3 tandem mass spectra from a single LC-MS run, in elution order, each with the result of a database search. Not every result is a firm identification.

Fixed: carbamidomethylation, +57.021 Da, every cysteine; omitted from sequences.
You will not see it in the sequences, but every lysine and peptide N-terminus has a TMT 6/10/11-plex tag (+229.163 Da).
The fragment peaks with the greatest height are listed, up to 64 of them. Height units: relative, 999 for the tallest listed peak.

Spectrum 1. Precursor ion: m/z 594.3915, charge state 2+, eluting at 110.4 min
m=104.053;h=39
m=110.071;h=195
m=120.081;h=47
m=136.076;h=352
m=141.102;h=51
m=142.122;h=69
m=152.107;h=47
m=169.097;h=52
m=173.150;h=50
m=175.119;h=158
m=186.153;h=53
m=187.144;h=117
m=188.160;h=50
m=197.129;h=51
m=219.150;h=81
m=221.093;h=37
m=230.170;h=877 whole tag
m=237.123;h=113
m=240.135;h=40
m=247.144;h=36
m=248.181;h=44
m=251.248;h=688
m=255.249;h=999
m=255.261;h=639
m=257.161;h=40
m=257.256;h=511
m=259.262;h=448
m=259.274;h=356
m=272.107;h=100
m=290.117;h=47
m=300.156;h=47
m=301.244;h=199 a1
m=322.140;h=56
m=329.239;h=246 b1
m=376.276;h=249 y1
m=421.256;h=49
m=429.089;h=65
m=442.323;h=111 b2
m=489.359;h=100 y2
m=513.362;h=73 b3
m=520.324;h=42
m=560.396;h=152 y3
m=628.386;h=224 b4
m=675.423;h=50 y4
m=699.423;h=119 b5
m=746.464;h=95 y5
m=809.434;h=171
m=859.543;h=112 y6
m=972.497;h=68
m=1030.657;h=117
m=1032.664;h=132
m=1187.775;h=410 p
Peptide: VLADALK
Estimated confidence: 0.55
Close rivals: VLAADLK (0.15); none of these (0.30)

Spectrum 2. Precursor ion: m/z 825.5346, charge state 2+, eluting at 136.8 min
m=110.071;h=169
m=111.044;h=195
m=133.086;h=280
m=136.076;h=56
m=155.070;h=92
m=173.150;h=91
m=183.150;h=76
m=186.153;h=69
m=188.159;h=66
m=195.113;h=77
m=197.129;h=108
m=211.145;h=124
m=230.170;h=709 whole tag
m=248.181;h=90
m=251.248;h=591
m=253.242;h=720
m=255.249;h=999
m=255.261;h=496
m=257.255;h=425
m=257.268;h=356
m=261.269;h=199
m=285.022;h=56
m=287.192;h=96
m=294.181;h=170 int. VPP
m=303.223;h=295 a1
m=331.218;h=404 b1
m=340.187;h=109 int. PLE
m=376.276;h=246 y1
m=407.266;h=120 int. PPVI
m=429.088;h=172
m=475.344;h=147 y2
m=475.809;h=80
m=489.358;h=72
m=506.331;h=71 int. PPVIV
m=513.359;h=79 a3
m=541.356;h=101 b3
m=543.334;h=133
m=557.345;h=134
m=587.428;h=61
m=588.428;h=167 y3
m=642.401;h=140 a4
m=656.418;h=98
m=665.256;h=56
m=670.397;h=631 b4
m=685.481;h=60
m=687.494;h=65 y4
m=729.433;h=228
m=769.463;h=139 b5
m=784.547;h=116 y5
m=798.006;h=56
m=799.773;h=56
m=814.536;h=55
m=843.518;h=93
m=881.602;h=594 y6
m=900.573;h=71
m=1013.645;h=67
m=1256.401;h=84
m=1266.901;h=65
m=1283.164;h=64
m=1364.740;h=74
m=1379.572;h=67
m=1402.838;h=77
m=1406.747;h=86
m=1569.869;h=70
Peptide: TPLEVPPVIVK
Estimated confidence: 0.99
Close rivals: -
PTMs: only the fixed ones; Molecular formula: C73[13C]8H138N14[15N]2O19; Error: +0.8 ppm; Bonds covered: 9 of 10

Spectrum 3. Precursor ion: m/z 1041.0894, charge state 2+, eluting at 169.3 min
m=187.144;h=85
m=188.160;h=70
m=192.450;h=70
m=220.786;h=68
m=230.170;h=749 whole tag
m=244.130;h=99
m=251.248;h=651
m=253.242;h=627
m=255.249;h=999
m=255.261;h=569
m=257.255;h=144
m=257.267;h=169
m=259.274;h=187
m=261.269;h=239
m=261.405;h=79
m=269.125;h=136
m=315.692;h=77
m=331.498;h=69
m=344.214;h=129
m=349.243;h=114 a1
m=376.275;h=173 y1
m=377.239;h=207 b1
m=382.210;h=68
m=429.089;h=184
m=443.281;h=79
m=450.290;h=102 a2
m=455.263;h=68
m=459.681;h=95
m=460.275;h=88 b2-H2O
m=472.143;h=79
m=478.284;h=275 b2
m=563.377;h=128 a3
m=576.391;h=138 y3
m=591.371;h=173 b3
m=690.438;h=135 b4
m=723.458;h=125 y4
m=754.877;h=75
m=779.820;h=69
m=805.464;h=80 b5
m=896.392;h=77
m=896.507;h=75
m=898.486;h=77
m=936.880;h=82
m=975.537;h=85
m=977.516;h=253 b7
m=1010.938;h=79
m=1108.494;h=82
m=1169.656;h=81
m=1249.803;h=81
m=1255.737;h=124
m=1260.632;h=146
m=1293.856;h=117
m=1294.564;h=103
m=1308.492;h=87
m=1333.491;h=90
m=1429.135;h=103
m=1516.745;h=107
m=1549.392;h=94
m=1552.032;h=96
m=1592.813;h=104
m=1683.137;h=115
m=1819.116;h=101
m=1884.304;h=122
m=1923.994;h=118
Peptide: FTIVDGDPGNLFTVK
Estimated confidence: 0.98
Close rivals: -
PTMs: only the fixed ones; Molecular formula: C91[13C]8H155N19[15N]2O27; Error: +1.5 ppm; Bonds covered: 9 of 14

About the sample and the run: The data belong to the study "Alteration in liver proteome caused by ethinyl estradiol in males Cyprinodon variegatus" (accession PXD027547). The sample originates from Cyprinodon variegatus. Sample conditions: run type: fraction series; material: liver; sex: male; TMT mix: 5 ethinyl estradiol 100 ng/L pools and 5 solvent control (DMSO) pools; time: 7 days exposure. Digestion was done with trypsin. The spectra were recorded on LTQ Orbitrap Elite.